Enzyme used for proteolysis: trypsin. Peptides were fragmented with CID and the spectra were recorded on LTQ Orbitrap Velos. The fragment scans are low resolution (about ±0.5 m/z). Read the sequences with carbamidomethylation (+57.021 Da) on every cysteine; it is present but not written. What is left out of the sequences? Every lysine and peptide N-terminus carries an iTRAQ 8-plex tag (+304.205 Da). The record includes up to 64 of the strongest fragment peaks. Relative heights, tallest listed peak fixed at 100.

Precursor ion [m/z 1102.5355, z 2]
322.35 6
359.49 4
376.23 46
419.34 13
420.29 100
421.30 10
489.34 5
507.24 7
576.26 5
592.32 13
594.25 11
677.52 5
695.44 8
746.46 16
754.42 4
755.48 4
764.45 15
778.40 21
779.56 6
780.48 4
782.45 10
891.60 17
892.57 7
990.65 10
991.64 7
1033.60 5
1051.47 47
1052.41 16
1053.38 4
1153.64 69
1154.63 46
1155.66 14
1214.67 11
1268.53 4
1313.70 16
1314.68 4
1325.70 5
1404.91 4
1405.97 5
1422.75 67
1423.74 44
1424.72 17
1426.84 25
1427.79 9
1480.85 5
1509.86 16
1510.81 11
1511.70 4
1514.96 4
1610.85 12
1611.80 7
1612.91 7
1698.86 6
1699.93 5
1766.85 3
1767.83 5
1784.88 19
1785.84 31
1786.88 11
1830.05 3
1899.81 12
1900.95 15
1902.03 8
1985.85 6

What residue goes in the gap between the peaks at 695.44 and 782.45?
The gap comes to 87.01. The residue that fits is serine (S), residue mass 87.03.

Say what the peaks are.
{"y3 +NSR": 376.23, "y5 +SE": 592.32, "y7 +SV": 778.40, "y8 +L": 891.60, "y9 +V": 990.65, "y10 +Y": 1153.64, "y11 +D": 1268.53, "y12 +G": 1325.70, "y13 +P": 1422.75, "y14 +S": 1509.86, "y15 +T": 1610.85, "y17 +SS": 1784.88, "b1 +D": 420.29, "b2 +S": 507.24, "b3 +S": 594.25, "b4 +T": 695.44, "b5 +S": 782.45, "b8 +PGD": 1051.47, "b9 +Y": 1214.67, "b10 +V": 1313.70, "b11 +L": 1426.84, "b14 +SVS": 1699.93, "y14-H2O++": 746.46, "y17-H2O": 1766.85, "y17-NH3": 1767.83, "b2-H2O": 489.34, "b3-H2O": 576.26, "b4-H2O": 677.52, "b5-H2O": 764.45, "b8-H2O": 1033.60, "a5": 754.42, "b1 M+1": 421.30, "y7 M+1": 779.56, "y8 M+1": 892.57, "y9 M+1": 991.64, "b8 M+1": 1052.41, "y10 M+1": 1154.63, "b10 M+1": 1314.68, "y13 M+1": 1423.74, "b11 M+1": 1427.79, "y14 M+1": 1510.81, "y15 M+1": 1611.80}

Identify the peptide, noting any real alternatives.
- DSSTSPGDYVLSVSENSR - firm